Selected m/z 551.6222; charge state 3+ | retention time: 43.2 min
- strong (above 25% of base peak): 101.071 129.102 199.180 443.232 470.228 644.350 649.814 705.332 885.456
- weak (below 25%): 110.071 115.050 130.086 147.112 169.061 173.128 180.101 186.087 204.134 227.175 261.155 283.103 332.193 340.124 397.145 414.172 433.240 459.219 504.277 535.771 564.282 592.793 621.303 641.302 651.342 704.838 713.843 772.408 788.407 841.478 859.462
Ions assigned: y1 (147.11), y2 (204.13), y3 (261.16), y4 (332.19), y5 (433.24), y6 (504.28), y7 (651.34), y8 (788.41), y9 (885.46), y9 2+ (443.23), y11 2+ (535.77), y12 2+ (564.28), y13 2+ (592.79), y14 2+ (621.30), y15 2+ (649.81), y16 2+ (713.84), b2 (227.18), y1-H2O (129.10), y1-NH3 (130.09), y15-NH3 2+ (641.30), y16-H2O 2+ (704.84), y16-NH3 2+ (705.33), a2 (199.18), internal-GG (115.05), internal-QG (186.09), Imm-Q (101.07), Imm-H (110.07)
Match: LIQGGGGGQPHFATAGGK (confidence 99%)
Modified residues: none; Precursor mass error: +1.0 ppm; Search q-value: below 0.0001; Stretches of unproven order: G8-Q9

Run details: Enzyme: trypsin. Instrument: Orbitrap Exploris 480 (fragmentation by HCD).